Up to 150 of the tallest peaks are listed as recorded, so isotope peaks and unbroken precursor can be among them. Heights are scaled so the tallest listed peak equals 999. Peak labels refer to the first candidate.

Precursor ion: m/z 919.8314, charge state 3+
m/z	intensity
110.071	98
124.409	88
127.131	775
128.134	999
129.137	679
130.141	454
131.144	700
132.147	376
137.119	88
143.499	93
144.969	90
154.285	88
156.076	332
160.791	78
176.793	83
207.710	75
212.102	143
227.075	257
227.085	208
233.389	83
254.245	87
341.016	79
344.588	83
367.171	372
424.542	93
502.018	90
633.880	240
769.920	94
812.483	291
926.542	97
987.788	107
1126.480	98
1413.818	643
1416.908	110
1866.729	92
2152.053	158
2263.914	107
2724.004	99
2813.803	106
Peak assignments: {"156.076": "y1", "367.171": "y3", "633.880": "b6++", "1413.818": "b7", "812.483": "b9++", "926.542": "b11++", "212.102": "int PN", "110.071": "immonium H", "127.131": "reporter ion", "128.134": "reporter ion", "129.137": "reporter ion", "130.141": "reporter ion", "131.144": "reporter ion", "132.147": "reporter ion"}
Candidates:
  (tmtpro)-K(tmtpro)LGTEEFPLIDQTFYPNH, 90%
Theoretical neutral mass: 2756.4671 Da | Cleavages seen: 6 of 17 | Source protein: Synapsin-1 (Syn1, P09951) | Termini: one end was not made by the enzyme | Residues the ladder does not order: K1-E6, P8-L9, I10-D11, Q12-Y15, P16-N17

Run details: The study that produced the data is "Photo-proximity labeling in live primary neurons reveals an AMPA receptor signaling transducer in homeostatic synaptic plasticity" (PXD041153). Organism of origin: Rattus norvegicus. Photo-proximity labeling with antibody-conjugated flavin photocatalysts was used in live primary rat neurons to biotinylate and recover proteins near the GluA1 subunit of AMPA receptors. Enriched proteins were quantified by TMT multiplexed proteomics to find interactors, leading to a calcium sensor involved in homeostatic plasticity. Sample details: material: primary neurons. Proteins were cut into peptides with trypsin. The measurements were made on Orbitrap Exploris 480. Fragments with a clear isotope pattern were recalculated as singly charged ions.